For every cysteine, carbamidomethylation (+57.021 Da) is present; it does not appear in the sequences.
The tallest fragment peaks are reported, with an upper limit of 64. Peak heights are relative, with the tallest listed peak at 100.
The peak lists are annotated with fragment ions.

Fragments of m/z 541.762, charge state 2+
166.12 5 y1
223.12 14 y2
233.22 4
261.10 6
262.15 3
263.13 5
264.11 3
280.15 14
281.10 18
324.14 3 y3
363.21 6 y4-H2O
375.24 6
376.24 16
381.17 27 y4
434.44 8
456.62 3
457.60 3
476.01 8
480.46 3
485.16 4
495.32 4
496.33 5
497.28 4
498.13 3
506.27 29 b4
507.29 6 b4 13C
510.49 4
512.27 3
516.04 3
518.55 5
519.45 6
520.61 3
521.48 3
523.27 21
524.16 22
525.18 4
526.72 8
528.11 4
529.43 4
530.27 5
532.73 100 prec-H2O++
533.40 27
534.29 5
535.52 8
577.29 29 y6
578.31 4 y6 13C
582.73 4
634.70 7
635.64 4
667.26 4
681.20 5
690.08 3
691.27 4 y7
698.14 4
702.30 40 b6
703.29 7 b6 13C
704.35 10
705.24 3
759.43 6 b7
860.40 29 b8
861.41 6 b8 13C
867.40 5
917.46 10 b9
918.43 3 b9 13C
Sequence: YIDNPVGTGF
Confidence: almost certain, 99%
PTMs: none | Calculated monoisotopic mass: 1081.5080 Da | Matched intensity: 52% | Bond coverage: 6 of 9 | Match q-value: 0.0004 | Species: Homo sapiens | Precursor neutral mass: 1081.509 Da

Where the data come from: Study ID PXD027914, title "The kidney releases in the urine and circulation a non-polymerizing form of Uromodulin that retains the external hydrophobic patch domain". The sample is from Homo sapiens. The sample: method: Orbitrap Fusion Lumos, chymotrypsin digest, CID. Proteins were digested with chymotrypsin. Spectra were acquired by CID fragmentation. Expect fragment mass errors of up to 0.5 m/z.